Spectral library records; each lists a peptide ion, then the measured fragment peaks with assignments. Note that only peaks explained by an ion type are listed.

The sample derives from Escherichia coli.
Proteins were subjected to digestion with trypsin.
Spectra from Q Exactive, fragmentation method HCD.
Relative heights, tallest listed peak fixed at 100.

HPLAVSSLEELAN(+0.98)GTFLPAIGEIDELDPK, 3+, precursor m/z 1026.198
[226.155] 11 (y2-18)
[235.119] 25 (b2)
[243.133] 8 (LE internal)
[244.165] 79 (y2)
[259.092] 16 (EE internal)
[282.181] 20 (PLA internal)
[300.156] 18 (LAN(+0.98) internal)
[330.193] 15 (b3-18)
[339.202] 8 (PAIG internal)
[358.162] 8 (EID internal)
[359.195] 10 (y3)
[419.239] 9 (b4)
[467.753] 19 (b9^2)
[468.247] 32 (PAIGE internal)
[518.312] 18 (b5)
[523.270] 9 (b10-18^2)
[532.274] 42 (b10^2)
[579.812] 7 (b11-18^2)
[581.329] 16 (PAIGEI internal)
[588.817] 33 (b11^2)
[601.320] 11 (y5)
[605.346] 7 (b6)
[624.335] 22 (b12^2)
[648.839] 13 (y12^2)
[674.361] 11 (b7-18)
[692.371] 10 (b7)
[716.343] 14 (y6)
[751.877] 11 (b15-18^2)
[787.446] 15 (b8-18)
[805.458] 26 (b8)
[811.415] 8 (y7-18)
[829.430] 14 (y7)
[916.489] 9 (b9-18)
[934.498] 36 (b9)
[1015.495] 37 (y9)
[1045.532] 22 (b10-18)
[1063.541] 96 (b10)
[1128.575] 14 (y10)
[1158.614] 9 (b11-18)
[1176.624] 32 (b11)
[1199.626] 9 (y11)
[1247.663] 20 (b12)
[1296.667] 100 (y12)
[1344.680] 9 (b13-18)
[1362.688] 12 (b13)
[1409.753] 15 (y13)
[1502.748] 19 (b15-18)
[1667.823] 8 (b16)
[1780.909] 13 (b17)
Estimated probability: 99%